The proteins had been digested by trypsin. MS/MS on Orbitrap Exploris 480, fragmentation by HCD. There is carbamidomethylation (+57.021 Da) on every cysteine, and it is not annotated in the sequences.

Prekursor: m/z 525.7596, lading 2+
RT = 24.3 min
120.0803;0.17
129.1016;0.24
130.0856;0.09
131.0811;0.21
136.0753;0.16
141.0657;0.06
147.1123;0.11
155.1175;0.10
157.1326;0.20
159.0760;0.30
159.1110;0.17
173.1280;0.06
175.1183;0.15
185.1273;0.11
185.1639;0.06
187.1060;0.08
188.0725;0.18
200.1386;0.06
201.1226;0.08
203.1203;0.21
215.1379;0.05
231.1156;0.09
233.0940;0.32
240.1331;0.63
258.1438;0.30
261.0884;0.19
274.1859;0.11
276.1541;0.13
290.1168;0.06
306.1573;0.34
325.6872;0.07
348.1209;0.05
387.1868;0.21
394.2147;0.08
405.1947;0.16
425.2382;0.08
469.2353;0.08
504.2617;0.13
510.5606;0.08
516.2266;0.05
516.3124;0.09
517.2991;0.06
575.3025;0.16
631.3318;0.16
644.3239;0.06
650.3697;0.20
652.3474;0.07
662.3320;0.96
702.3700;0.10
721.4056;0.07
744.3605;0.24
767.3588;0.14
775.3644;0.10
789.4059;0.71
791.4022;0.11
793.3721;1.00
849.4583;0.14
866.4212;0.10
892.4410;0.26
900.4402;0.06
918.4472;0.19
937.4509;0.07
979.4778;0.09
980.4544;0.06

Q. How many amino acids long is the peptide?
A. Residue count: 10.

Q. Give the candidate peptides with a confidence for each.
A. ASVMSAVEEK - 0.99

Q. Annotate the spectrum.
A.
129.1016	y1-H2O
130.0856	y1-NH3
131.0811	a2
141.0657	b2-H2O
147.1123	y1
159.0760	b2
159.1110	int SV-CO
187.1060	int SV
203.1203	int VM-CO
231.1156	int VM
240.1331	b3-H2O
258.1438	b3
276.1541	y2
290.1168	int MSA
387.1868	y3-H2O
405.1947	y3
504.2617	y4
575.3025	y5
644.3239	y6-H2O
662.3320	y6
775.3644	b8
793.3721	y7
892.4410	y8
979.4778	y9

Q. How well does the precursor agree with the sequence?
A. m/z calculated: 525.7604. Resulting error: -1.6 ppm.